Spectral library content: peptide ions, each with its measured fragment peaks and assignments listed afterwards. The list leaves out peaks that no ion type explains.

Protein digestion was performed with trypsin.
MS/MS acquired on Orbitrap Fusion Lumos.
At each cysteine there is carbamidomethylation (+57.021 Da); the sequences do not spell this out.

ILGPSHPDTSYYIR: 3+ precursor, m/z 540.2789
110.071 113 Imm-H
127.086 29 int. GP-CO
136.075 59 Imm-Y
155.081 16 int. GP
158.092 16 y1-NH3
175.118 94 y1
199.180 289 a2
225.098 21 int. SH
227.175 87 b2
271.177 11 y2-NH3
322.150 20 int. PSH
379.172 119 int. GPSH
451.264 18 y3
507.744 16 y8++
802.408 143 y6
917.443 45 y7
997.468 21 y8-NH3
1014.487 999 y8
1133.542 63 y9-H2O
1151.545 170 y9
1238.581 57 y10
1335.632 95 y11
1374.642 41 y12-H2O
1392.652 711 y12
1505.736 320 y13
Confidence: almost certain